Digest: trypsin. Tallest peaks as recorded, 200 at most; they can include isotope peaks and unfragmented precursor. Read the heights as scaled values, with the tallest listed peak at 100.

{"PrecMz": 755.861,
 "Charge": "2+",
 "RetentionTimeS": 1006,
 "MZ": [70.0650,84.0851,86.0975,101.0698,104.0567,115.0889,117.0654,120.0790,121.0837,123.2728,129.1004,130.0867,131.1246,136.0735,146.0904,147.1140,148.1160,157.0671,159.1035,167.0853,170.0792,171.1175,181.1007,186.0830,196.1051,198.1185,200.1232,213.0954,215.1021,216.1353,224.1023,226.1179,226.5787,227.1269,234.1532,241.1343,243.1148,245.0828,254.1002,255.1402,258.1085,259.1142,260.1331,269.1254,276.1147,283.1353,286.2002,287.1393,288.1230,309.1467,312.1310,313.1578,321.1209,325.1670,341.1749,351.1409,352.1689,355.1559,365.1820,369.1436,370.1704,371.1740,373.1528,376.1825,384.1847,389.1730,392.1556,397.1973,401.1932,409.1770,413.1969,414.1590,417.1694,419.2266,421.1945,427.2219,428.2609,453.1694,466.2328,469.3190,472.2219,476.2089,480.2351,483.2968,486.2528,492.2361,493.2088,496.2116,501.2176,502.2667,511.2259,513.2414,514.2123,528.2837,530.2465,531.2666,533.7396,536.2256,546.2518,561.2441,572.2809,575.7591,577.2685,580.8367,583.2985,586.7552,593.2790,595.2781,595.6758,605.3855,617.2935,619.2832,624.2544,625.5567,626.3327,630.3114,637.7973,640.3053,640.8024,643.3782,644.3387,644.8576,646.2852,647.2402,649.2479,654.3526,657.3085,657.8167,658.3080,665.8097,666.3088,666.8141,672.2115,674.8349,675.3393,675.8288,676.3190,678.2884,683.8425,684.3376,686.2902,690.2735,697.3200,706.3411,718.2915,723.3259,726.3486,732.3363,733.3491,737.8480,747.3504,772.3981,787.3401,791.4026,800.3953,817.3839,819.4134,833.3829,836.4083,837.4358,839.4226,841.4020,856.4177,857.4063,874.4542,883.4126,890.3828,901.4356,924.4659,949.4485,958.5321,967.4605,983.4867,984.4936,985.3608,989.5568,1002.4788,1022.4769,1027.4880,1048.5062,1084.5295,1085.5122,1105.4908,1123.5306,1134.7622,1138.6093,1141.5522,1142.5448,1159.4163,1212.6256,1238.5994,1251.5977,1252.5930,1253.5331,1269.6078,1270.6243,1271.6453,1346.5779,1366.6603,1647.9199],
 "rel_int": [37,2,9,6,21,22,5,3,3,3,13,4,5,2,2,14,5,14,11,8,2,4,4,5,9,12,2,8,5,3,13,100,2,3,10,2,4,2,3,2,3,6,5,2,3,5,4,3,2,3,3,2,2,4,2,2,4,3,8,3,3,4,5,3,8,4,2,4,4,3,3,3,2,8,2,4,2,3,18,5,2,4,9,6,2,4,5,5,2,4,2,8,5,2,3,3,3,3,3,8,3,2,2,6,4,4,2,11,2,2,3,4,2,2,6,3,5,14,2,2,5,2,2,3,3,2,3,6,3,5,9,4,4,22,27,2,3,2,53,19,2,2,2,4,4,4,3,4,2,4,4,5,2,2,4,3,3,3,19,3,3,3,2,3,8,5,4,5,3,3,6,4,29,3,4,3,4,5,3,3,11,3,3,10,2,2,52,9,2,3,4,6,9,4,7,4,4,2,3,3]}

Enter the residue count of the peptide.
The peptide is 14 residues long.

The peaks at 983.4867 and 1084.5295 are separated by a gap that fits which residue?
The gap equals 101.0428 and corresponds to threonine (T), which has a residue mass of 101.0477.

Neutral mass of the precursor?
Neutral mass = 2 × (m/z − 1.00728) = 1509.707 Da.

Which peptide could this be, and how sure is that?
1. GSPQGTFLQETMSK (very high, 99%)

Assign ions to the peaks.
PQ internal 226.1179, y12^2 683.8425, y10 1141.5522, P immonium 70.0650, y8 983.4867, y12-NH3^2 675.3393, y12-H2O^2 674.8349, y12^2 iso1 684.3376, y7 836.4083, y4 466.2328, y1 147.1140, y1-H2O 129.1004, b3-H2O 224.1023, y5 595.2781, y9 1084.5295, y2 234.1532, y10-H2O 1123.5306, y10 iso1 1142.5448, y11-NH3 1252.5930, L/I immonium 86.0975, PQGT internal 384.1847, y3 365.1820, GTFL internal 419.2266, y11 1269.6078, Q immonium 101.0698, y11-H2O 1251.5977, PQG internal 283.1353, PQGTFL internal 644.3387, QG internal 186.0830, a2 117.0654, precursor-NH3^2 747.3504, y6 723.3259, y11 iso1 1270.6243, b4-H2O 352.1689, y8^2 492.2361, y1-NH3 130.0867, y11 iso2 1271.6453, F immonium 120.0790, QE internal 258.1085, y7-NH3 819.4134, QGT internal 287.1393, b7-H2O 657.3085, y8 iso1 984.4936, y2-H2O 216.1353, b10-H2O 1027.4880, b4 370.1704, y12 1366.6603, b5-H2O 409.1770, QGT-H2O internal 269.1254, b13-H2O 1346.5779, y5-H2O 577.2685, b6-NH3 511.2259

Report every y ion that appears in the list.
y1, y2, y3, y4, y5, y6, y7, y8, y9, y10, y11 and y12.

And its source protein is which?
Adenylate kinase 1 (412632, A0A7M6UVQ5), residues 43 to 56.

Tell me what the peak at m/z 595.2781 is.
m/z 595.2781 is y5: the last 5 residues (ETMSK), charge 1+.

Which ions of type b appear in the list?
b4.